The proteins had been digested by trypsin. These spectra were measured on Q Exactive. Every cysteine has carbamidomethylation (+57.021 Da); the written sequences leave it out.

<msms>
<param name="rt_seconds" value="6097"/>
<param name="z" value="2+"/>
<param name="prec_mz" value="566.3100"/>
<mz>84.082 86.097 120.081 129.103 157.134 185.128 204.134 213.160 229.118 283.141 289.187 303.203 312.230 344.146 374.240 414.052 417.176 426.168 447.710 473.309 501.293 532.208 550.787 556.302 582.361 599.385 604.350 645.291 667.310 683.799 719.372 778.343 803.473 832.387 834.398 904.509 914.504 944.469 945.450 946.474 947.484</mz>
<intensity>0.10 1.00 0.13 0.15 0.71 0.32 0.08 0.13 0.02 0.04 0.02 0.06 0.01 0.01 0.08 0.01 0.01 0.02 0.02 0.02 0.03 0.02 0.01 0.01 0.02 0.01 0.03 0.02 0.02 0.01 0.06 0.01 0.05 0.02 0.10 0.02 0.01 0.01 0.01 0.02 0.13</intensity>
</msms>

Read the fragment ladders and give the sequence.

Precursor record: m/z 566.3100 | charge 2+ | neutral mass 1130.605 Da.

Reading from the C-terminal end, the y series starts at water plus a proton (19.018):
y2 204.134: +185.116 = maybe G + K; order not shown
y3 303.203: +99.069 = V
y4 374.240: +71.037 = A
y5 473.309: +99.069 = V
y6 604.350: +131.041 = M
y7 719.372: +115.022 = D
y8 834.398: +115.026 = D
y9 947.484: +113.086 = L/I
Going from the last y ion to the whole peptide (MH+): 184.13 = maybe A + L/I; order not shown

Reading, N- to C-terminus: [184.13 Da]LDDMVAV[185.116 Da] (unresolved stretches are given as masses). L = Leu or Ile.

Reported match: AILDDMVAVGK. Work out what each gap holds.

184.13 = AI (calculated 184.121)
185.116 = GK (calculated 185.116)
Its calculated mass is 1130.601 Da, and the precursor gives 1130.605.

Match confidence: secure, 99%
Peak labels: imm K-NH3 = 84.08 | imm L/I = 86.10 | y1-H2O = 129.10 | a2 = 157.13 | b2 = 185.13 | y2 = 204.13 | int. LD = 229.12 | y3 = 303.20 | int. LDD = 344.15 | y4 = 374.24 | y5 = 473.31 | y6 = 604.35 | y7 = 719.37 | y8 = 834.40 | y9 = 947.48